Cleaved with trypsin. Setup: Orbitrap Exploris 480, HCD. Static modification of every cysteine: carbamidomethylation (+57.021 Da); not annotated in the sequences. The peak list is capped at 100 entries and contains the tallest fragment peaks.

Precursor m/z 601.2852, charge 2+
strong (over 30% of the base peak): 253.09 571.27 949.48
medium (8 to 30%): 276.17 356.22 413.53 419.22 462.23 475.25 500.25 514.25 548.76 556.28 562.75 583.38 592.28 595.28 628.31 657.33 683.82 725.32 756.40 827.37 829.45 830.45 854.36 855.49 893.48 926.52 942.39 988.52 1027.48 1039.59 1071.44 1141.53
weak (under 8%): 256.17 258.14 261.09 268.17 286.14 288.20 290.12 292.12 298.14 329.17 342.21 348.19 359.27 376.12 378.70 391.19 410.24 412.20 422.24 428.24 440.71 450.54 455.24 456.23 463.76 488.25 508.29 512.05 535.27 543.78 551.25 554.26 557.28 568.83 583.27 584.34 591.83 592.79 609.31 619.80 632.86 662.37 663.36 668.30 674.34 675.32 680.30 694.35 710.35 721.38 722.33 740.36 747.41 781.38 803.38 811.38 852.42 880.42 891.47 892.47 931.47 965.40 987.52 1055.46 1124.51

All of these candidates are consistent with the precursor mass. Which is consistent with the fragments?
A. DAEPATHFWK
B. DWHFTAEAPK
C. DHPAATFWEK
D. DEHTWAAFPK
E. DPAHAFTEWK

Option C. b and y ions matched in the spectrum: 2 for A, 3 for B, 11 for C, 2 for D and 6 for E.

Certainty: 99%
Assigned peaks: 253.09 b2 | 258.14 y2-H2O | 391.19 y6++ | 462.23 y3 | 475.25 y8++ | 488.25 internal PAATF | 535.27 y9-NH3++ | 543.78 y9++ | 592.28 precursor-H2O++ | 609.31 y4 | 710.35 y5 | 722.33 b7-H2O | 781.38 y6 | 852.42 y7 | 931.47 y8-H2O | 949.48 y8 | 1055.46 b9